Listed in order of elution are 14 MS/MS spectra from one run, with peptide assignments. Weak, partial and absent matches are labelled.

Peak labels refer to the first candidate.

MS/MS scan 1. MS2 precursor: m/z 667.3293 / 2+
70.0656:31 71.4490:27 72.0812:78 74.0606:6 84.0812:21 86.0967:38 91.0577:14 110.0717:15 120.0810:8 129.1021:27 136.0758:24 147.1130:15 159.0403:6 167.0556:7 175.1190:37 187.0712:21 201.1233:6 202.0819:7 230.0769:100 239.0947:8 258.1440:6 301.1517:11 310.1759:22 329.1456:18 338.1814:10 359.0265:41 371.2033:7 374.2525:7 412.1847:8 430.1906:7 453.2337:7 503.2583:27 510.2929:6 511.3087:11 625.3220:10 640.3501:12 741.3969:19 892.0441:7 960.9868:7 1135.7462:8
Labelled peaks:
- 72.0812: immonium V
- 74.0606: immonium T
- 84.0812: immonium K-NH3
- 110.0717: immonium H
- 136.0758: immonium Y
- 159.0403: b1
- 175.1190: y1
- 201.1233: int VT
- 202.0819: a2
- 230.0769: b2
- 301.1517: a3
- 329.1456: b3
- 371.2033: y6++
- 374.2525: y3
- 412.1847: b4-H2O
- 430.1906: b4
- 503.2583: y8++
- 511.3087: y4
- 640.3501: y5
- 741.3969: y6
Top hit: [Carbamyl]-DAVTYTEHAKR [85%]

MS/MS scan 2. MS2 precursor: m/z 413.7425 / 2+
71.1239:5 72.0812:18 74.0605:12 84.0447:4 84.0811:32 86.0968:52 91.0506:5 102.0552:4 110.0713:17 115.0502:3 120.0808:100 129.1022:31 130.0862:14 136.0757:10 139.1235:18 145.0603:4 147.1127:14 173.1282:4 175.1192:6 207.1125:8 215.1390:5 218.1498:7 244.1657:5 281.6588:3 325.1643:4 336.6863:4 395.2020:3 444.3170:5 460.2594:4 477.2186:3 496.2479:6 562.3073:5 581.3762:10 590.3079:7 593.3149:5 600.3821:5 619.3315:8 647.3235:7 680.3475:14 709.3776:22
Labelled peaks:
- 74.0605: immonium T
- 84.0811: immonium K-NH3
- 86.0968: immonium L/I
- 110.0713: immonium H
- 129.1022: y1-H2O
- 130.0862: y1-NH3
- 145.0603: b1
- 147.1127: y1
- 218.1498: y2
- 444.3170: y4
- 496.2479: b4
- 581.3762: y5
Top hit: [Carbamyl]-TTHLIAK [70%]

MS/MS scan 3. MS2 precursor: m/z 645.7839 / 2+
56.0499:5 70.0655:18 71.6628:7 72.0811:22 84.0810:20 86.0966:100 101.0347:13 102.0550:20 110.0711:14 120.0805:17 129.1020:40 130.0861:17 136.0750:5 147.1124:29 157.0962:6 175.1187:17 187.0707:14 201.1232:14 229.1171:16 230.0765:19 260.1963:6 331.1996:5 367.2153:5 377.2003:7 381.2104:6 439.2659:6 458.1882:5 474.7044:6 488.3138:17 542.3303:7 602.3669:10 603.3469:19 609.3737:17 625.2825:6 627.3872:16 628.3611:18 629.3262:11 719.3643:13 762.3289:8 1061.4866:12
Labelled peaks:
- 84.0810: immonium K-NH3
- 86.0966: immonium L/I
- 101.0347: b1
- 102.0550: immonium E
- 110.0711: immonium H
- 120.0805: immonium F
- 129.1020: y1-H2O
- 130.0861: y1-NH3
- 147.1124: y1
- 187.0707: int DA
- 201.1232: int ID-CO
- 229.1171: int ID
- 230.0765: b2
- 381.2104: y3
- 458.1882: b4
- 474.7044: y8++
- 625.2825: y5
- 762.3289: y6
- 1061.4866: y9
Top hit: [Carbamyl]-GEIDAHEDSFK [85%]

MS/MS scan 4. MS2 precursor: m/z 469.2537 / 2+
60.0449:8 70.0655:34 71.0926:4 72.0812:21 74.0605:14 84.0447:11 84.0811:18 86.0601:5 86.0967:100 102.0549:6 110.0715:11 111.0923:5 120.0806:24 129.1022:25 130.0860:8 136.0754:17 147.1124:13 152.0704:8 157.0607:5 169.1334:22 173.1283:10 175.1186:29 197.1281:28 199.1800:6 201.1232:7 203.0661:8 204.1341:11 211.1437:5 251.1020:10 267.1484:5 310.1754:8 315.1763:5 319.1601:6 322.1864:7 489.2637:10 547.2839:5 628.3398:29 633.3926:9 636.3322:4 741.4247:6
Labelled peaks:
- 60.0449: immonium S
- 72.0812: immonium V
- 74.0605: immonium T
- 84.0811: immonium K-NH3
- 86.0967: immonium L/I
- 120.0806: immonium F
- 129.1022: y1-H2O
- 130.0860: y1-NH3
- 147.1124: y1
- 173.1283: a2
- 201.1232: b2
- 204.1341: y2
- 319.1601: y3
- 489.2637: y5
- 636.3322: y6
Top hit: LSTFAVDGK [95%]

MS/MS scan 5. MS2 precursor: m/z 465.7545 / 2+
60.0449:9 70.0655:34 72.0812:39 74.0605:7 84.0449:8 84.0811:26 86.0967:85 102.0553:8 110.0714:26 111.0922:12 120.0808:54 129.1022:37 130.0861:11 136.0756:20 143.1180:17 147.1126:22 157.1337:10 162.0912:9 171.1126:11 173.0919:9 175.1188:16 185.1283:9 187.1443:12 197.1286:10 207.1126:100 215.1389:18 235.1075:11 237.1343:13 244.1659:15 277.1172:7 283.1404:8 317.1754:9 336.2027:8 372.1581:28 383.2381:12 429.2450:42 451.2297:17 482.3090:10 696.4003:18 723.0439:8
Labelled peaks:
- 60.0449: a1
- 72.0812: immonium V
- 84.0811: immonium K-NH3
- 110.0714: immonium H
- 120.0808: immonium F
- 129.1022: y1-H2O
- 130.0861: y1-NH3
- 147.1126: y1
- 207.1126: a2
- 235.1075: b2
- 336.2027: int VVH
- 383.2381: y3
- 451.2297: int DVVH
- 482.3090: y4
- 696.4003: y6
Top hit: SFDVVHVK [60%]

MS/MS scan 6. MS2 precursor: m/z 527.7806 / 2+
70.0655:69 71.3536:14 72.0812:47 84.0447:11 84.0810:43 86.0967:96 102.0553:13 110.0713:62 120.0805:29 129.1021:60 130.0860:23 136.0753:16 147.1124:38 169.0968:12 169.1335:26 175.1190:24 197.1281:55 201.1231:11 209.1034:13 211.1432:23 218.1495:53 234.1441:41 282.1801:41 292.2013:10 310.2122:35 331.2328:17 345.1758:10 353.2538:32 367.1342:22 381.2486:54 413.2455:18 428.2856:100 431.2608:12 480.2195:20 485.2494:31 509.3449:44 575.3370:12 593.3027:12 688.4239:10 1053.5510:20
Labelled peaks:
- 72.0812: immonium V
- 84.0447: immonium E-H2O
- 84.0810: immonium K-NH3
- 86.0967: immonium L/I
- 102.0553: immonium E
- 110.0713: immonium H
- 129.1021: y1-H2O
- 130.0860: y1-NH3
- 147.1124: y1
- 234.1441: y2
- 345.1758: y3-H2O
- 367.1342: b3
- 413.2455: y7++
- 480.2195: b4
- 575.3370: y5
- 593.3027: b5
- 688.4239: y6
Top hit: [Carbamyl]-DAHLLVESK [60%]

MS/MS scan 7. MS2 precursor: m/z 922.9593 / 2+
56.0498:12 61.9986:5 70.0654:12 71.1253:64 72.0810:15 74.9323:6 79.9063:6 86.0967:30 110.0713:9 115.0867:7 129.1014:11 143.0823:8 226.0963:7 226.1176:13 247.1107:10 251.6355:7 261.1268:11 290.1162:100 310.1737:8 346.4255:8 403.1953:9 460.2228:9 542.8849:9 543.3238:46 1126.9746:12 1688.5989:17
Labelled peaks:
- 70.0654: immonium P
- 72.0810: immonium V
- 86.0967: immonium L/I
- 115.0867: a1
- 143.0823: b1
- 226.1176: b2-CH4SO
- 261.1268: int M[Oxidation]L
- 290.1162: b2
- 403.1953: b3
- 460.2228: b4
- 543.3238: y5
Top hit: [Carbamyl]-VM[Oxidation]LGETNPADSKPGTIR [40%]

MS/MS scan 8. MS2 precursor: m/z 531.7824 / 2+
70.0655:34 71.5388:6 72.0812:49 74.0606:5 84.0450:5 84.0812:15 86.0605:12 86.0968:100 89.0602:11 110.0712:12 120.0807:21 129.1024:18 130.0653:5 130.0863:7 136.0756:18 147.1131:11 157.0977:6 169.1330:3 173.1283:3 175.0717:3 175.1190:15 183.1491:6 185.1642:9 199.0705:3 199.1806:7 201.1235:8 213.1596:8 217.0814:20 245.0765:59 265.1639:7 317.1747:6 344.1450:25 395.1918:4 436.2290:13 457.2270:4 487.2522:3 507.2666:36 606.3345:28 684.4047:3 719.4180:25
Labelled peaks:
- 72.0812: immonium V
- 84.0450: immonium E-H2O
- 86.0968: immonium L/I
- 120.0807: immonium F
- 175.1190: y1
- 185.1642: int VL-CO
- 213.1596: int VL
- 217.0814: a2
- 245.0765: b2
- 344.1450: b3
- 436.2290: y4
- 457.2270: b4
- 507.2666: y5
- 606.3345: y6
- 719.4180: y7
Top hit: DEVLVAGFGR [99%]

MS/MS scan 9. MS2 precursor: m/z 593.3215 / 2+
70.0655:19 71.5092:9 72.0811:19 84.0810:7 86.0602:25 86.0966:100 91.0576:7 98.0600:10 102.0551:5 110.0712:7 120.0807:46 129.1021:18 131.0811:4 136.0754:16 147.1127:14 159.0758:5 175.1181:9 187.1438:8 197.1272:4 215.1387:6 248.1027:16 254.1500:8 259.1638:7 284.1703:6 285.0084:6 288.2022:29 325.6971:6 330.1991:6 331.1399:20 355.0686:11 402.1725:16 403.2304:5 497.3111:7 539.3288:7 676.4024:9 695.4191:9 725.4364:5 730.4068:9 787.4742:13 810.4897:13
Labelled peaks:
- 72.0811: immonium V
- 84.0810: immonium K-NH3
- 86.0966: immonium L/I
- 110.0712: immonium H
- 120.0807: immonium F
- 129.1021: y1-H2O
- 147.1127: y1
- 248.1027: b2
- 284.1703: y2
- 331.1399: b3-H2O
- 402.1725: b4-H2O
- 539.3288: y5
- 695.4191: y7
Top hit: [Carbamyl]-GFTAAGVLAAHK [35%]

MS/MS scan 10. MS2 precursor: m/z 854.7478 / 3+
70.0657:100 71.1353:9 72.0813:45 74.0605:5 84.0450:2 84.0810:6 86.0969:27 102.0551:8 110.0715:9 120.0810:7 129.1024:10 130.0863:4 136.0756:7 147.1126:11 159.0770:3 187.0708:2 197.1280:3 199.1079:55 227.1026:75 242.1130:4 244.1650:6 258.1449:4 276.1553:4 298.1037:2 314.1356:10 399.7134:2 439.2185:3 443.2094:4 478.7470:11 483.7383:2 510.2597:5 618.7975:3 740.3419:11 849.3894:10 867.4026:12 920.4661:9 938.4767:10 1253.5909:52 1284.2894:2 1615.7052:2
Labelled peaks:
- 70.0657: immonium P
- 72.0813: immonium V
- 74.0605: y1++
- 84.0450: immonium E-H2O
- 84.0810: immonium K-NH3
- 86.0969: immonium L/I
- 102.0551: immonium E
- 110.0715: immonium H
- 129.1024: y1-H2O
- 130.0863: y1-NH3
- 136.0756: immonium Y
- 147.1126: y1
- 159.0770: b2
- 197.1280: int VP
- 199.1079: int PE-CO
- 227.1026: int PE
- 242.1130: b3-H2O
- 258.1449: y2-H2O
- 276.1553: y2
- 314.1356: int PES
- 439.2185: y3
- 443.2094: b8++
- 483.7383: b9-H2O++
- 510.2597: y4
- 740.3419: y6
- 867.4026: b8-H2O
- 1253.5909: y11
Top hit: GTTM[Oxidation]IIDHVVPEPESSLTEAYEK [90%]

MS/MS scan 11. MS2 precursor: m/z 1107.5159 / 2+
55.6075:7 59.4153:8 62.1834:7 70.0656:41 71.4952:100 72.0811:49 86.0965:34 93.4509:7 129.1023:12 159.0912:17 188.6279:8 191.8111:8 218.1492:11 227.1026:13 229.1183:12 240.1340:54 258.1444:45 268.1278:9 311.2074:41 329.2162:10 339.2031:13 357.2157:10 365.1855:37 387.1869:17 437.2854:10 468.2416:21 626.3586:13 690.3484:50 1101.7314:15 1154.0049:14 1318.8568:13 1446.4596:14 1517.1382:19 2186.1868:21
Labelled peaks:
- 70.0656: immonium P
- 72.0811: immonium V
- 86.0965: immonium L/I
- 129.1023: a2
- 159.0912: immonium W
- 218.1492: y2
- 227.1026: int PE
- 229.1183: int VE
- 240.1340: b3-H2O
- 258.1444: b3
- 329.2162: a4
- 339.2031: b4-H2O
- 357.2157: b4
- 365.1855: y3
- 387.1869: int GTVE
- 468.2416: b5-H2O
- 690.3484: y6
Top hit: VGTVEWADPIEDPDPEVM[Oxidation]AK [90%]

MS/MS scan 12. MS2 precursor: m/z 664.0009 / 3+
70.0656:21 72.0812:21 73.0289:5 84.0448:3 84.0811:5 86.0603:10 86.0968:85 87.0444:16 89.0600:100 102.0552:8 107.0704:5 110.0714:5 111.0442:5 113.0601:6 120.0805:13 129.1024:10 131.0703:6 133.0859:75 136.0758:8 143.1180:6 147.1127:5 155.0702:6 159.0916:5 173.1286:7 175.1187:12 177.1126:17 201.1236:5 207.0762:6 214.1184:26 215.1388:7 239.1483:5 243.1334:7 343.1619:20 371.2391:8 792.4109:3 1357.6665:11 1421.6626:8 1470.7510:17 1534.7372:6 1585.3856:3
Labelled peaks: none
Top hit: none found

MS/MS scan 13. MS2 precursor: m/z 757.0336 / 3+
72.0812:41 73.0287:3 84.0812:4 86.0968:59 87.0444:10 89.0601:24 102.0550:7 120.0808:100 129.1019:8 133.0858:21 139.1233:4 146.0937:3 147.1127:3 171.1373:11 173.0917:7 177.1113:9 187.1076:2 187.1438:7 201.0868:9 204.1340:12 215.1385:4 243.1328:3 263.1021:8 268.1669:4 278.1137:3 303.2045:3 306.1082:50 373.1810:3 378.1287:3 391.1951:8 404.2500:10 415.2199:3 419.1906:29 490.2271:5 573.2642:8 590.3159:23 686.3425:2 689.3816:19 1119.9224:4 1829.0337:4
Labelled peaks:
- 72.0812: immonium V
- 84.0812: immonium K-NH3
- 86.0968: immonium L/I
- 102.0550: immonium E
- 120.0808: immonium F
- 129.1019: y1-H2O
- 147.1127: y1
- 173.0917: int AT
- 187.1076: y2-NH3
- 187.1438: int TL-CO
- 201.0868: int EA
- 204.1340: y2
- 215.1385: int TL
- 243.1328: int LE
- 263.1021: int FD
- 278.1137: a2
- 303.2045: y3
- 306.1082: b2
- 378.1287: int FDD
- 391.1951: a3
- 404.2500: y4
- 415.2199: int ATLE
- 419.1906: b3
- 490.2271: b4
- 573.2642: b5-H2O
- 590.3159: y6
- 689.3816: y7
Top hit: [Carbamyl]-DFIATLEAEAFDDVVGETVGK [35%]

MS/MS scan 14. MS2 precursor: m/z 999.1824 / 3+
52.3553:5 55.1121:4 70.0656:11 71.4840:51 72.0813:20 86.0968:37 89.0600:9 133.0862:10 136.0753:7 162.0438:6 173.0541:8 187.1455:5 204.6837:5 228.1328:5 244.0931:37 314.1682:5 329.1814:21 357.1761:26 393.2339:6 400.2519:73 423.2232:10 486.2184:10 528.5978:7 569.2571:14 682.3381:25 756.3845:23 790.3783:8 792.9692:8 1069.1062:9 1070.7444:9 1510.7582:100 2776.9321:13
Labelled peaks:
- 70.0656: immonium P
- 72.0813: immonium V
- 86.0968: immonium L/I
- 173.0541: b1
- 228.1328: int NL
- 244.0931: b2
- 314.1682: int AIE
- 329.1814: a3
- 357.1761: b3
- 423.2232: int PPVE
- 486.2184: b4
- 569.2571: b5-H2O
- 682.3381: b6-H2O
- 790.3783: y6
- 1510.7582: y13
Top hit: [Carbamyl]-EAIETIVAAMSNLVPPVELANPENQFR [40%]

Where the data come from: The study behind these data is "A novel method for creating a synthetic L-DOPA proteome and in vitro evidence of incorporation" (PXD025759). Source organism: Homo sapiens. Experimental condition: strain: SH-SY5Y; material: cell lysate tryptic digest (pooled, untreated cells); treatment: tyrosinase conversion; dose: tyrosinase:peptide 2:1. Peptides were produced with trypsin as the protease. The experiment used Q Exactive as its mass spectrometer.